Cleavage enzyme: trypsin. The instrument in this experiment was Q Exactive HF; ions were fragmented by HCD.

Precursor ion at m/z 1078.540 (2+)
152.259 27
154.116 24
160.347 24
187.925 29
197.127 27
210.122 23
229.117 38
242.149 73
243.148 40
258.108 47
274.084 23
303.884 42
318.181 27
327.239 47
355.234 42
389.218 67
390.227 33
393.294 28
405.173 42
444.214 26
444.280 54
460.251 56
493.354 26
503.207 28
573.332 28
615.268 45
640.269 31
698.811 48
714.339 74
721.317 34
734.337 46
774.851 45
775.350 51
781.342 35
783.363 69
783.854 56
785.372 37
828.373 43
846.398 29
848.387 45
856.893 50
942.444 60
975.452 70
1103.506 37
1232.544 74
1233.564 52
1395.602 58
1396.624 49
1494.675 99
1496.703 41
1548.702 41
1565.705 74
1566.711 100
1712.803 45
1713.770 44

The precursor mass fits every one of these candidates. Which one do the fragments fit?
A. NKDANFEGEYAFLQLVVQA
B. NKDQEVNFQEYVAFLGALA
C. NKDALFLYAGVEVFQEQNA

Final answer: B, NKDQEVNFQEYVAFLGALA. Matched b and y ions per candidate: 1 for A, 14 for B and 1 for C.

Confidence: 99%
Assignments: {"int. LGA": 242.149, "b2": 243.148, "int. VAF": 318.181, "int. LGAL": 355.234, "int. AFLG": 389.218, "int. FQE": 405.173, "y5": 444.280, "b5": 615.268, "b6": 714.339, "b13-NH3^2": 774.851, "b13-NH3^2+i": 775.350, "b13^2": 783.363, "b7": 828.373, "b14-NH3^2": 848.387, "b14^2": 856.893, "b8": 975.452, "b9": 1103.506, "b10": 1232.544, "b11": 1395.602, "b12": 1494.675, "b13-NH3": 1548.702, "b13": 1565.705, "b13+i": 1566.711, "b14": 1712.803}